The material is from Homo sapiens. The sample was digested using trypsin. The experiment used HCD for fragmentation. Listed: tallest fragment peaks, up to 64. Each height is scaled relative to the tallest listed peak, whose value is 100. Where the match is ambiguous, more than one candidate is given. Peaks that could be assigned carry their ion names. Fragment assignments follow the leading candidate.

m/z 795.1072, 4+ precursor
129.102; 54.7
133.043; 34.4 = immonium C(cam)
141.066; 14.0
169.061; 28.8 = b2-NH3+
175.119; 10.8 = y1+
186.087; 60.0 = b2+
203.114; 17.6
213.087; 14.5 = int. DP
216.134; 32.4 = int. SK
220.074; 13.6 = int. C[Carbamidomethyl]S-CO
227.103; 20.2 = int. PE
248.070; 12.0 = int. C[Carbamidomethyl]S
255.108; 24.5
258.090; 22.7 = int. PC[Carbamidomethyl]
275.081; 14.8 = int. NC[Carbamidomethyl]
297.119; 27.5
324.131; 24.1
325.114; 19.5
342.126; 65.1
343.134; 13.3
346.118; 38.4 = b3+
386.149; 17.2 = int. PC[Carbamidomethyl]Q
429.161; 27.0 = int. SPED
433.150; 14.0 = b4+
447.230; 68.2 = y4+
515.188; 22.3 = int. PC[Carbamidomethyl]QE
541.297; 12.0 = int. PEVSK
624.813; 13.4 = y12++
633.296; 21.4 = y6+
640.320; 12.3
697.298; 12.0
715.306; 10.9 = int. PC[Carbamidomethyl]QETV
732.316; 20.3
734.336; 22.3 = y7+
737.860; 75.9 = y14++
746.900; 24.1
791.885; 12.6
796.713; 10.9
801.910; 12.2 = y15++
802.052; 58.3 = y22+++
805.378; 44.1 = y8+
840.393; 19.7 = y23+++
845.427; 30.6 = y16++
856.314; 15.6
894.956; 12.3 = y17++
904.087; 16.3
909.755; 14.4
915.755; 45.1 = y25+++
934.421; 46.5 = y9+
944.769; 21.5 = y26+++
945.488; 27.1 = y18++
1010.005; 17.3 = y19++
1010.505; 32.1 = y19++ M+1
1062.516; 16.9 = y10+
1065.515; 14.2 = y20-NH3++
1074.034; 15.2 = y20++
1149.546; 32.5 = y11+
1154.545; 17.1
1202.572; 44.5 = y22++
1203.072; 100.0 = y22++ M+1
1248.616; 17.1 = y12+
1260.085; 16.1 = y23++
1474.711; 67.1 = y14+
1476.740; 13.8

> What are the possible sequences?
ANC[Carbamidomethyl]SPEDPC[Carbamidomethyl]QETVSKPEVSKEATADQGSR
Confidence in the match: confident, 99%

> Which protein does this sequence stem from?
Proline-rich transmembrane protein 2 (PRRT2, Q7Z6L0), residues 97 to 125.

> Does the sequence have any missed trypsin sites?
The number of missed sites is 1: after K20.

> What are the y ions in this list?
y1, y4, y6, y7, y8, y9, y10, y11, y12, y14, y15, y16, y17, y18, y19, y20, y22, y23, y25 and y26.